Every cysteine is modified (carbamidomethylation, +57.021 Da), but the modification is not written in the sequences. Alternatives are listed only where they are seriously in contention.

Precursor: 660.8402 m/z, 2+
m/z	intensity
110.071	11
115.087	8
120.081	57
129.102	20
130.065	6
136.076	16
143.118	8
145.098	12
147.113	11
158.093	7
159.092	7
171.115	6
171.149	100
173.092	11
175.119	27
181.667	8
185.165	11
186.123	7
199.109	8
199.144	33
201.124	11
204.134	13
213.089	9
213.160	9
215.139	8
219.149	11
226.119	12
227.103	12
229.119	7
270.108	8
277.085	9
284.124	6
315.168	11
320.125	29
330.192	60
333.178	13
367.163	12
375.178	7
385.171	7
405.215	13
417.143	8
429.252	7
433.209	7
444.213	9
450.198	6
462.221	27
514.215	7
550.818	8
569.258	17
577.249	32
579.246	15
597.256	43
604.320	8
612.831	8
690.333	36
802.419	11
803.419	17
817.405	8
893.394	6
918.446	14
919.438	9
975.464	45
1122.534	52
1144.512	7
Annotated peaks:
- y1, 147.11
- y2, 204.13
- y3, 333.18
- y4, 462.22
- y5, 577.25
- y6, 690.33
- y7, 803.42
- y8, 918.45
- y9, 975.46
- y10, 1122.53
- b2, 199.14
- y1-H2O, 129.10
- y2-H2O, 186.12
- y3-H2O, 315.17
- y4-H2O, 444.21
- a2, 171.15
- int(DI-CO), 201.12
- int(DI), 229.12
- int(FGD), 320.13
- int(FGDI), 433.21
- imm F, 120.08
Interpretation: VVFGDILDEEGK
Assignment confidence: confident, 99%
Mods: none; Formula: C59H93N13O21; Calculated monoisotopic mass: 1319.6609 Da; Mass error: +3.7 ppm; Intensity explained: 53%; Bond coverage: 10 of 11; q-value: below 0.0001; Taxon: Mycobacterium tuberculosis; Order taken from the database: none

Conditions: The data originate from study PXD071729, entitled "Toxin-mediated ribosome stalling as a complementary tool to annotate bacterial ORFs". organism=Mycobacterium tuberculosis H37Rv. Protease: trypsin. The instrument was Orbitrap Eclipse.